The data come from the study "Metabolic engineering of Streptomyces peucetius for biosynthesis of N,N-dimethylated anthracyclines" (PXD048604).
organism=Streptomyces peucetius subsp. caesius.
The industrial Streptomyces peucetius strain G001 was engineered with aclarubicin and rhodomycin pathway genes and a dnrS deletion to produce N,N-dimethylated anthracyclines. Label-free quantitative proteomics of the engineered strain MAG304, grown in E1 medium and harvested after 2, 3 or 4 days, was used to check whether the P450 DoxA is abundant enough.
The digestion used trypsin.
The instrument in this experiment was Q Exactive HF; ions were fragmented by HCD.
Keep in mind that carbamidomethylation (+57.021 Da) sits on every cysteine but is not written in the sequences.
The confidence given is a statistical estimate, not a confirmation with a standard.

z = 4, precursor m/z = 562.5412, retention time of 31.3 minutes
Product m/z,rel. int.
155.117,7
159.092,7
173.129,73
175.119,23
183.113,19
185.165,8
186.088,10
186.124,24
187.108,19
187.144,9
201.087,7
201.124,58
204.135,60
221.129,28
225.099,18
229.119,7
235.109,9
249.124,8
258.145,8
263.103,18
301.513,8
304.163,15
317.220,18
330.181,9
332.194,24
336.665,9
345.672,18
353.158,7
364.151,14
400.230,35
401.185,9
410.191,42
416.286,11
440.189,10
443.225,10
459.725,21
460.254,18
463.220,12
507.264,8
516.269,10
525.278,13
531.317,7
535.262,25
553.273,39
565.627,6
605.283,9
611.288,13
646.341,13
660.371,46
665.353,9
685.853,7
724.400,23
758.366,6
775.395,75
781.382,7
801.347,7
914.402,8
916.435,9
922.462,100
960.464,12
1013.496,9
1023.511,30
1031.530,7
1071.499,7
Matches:
#1 HSGASLHEVIKQGQEN(deam)DVIGK: 98%
Modifications: deamidation on N16; Elemental formula: C95H155N29O34; Matched intensity: 59%; Bond coverage: 15 of 20; Taxon: Streptomyces peucetius; Order taken from the database: H1-S2, G3-A4, K11-Q12, G13-Q14, G20-K21
Assigned peaks:
- 173.129: SL-CO internal
- 183.113: SL-H2O internal
- 186.088: QG internal
- 186.124: y(2)-H2O
- 187.108: y(2)-NH3
- 201.124: SL internal
- 204.135: y(2)
- 225.099: b(2)
- 229.119: EV internal
- 317.220: y(3)
- 336.665: b(7)-H2O^2+
- 345.672: b(7)^2+
- 353.158: b(4)
- 401.185: b(8)-H2O^2+
- 410.191: b(8)^2+
- 416.286: y(4)
- 440.189: b(5)
- 443.225: y(8)-H2O^2+
- 459.725: b(9)^2+
- 507.264: b(10)-H2O^2+
- 516.269: b(10)^2+
- 525.278: a(6)
- 531.317: y(5)
- 535.262: b(6)-H2O
- 553.273: b(6)
- 565.627: y(15)^3+
- 611.288: b(17)^3+
- 646.341: y(6)
- 665.353: y(12)^2+
- 758.366: y(7)-NH3
- 775.395: y(7)
- 916.435: b(17)^2+
- 960.464: y(9)
- 1013.496: b(19)-H2O^2+
- 1031.530: b(10)
- 1071.499: y(10)-NH3